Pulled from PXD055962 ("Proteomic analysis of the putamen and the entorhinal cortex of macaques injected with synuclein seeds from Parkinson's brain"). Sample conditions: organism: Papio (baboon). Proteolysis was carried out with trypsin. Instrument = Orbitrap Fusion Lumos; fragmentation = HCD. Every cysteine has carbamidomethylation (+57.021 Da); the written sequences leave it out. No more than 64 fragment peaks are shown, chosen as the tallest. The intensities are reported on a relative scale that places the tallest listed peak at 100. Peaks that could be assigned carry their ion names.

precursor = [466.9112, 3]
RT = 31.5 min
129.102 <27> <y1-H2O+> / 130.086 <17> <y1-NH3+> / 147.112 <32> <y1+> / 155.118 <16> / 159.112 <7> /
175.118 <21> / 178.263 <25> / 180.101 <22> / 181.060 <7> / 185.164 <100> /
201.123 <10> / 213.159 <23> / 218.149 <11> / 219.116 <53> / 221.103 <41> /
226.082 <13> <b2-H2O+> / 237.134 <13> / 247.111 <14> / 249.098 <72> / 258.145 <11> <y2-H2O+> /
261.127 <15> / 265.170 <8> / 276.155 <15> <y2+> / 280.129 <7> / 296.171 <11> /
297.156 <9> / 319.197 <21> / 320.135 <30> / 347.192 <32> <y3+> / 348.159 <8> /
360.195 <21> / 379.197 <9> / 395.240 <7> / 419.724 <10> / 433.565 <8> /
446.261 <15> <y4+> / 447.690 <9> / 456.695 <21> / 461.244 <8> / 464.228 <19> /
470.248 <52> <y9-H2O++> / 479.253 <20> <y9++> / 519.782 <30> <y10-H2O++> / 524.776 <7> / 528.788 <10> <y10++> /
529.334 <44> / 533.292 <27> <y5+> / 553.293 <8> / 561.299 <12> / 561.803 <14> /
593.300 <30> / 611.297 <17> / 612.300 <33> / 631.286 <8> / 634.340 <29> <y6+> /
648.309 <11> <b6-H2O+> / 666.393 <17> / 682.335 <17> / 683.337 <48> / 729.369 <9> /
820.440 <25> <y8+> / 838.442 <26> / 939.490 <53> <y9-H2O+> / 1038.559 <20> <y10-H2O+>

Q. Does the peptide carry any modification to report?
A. No reportable modification.

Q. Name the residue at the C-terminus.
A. Lysine [K].

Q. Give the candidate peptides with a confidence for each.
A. ENVVHSVTSVAEK (firm)
Probable co-eluting peptide: VIM[Oxidation]VTGDHPITAK/3 at m/z 466.59, with b2+ 213.159, y2+ 218.149, y3+ 319.197, b3+ 360.195, y5+ 529.334, y6+ 666.393, y8+ 838.442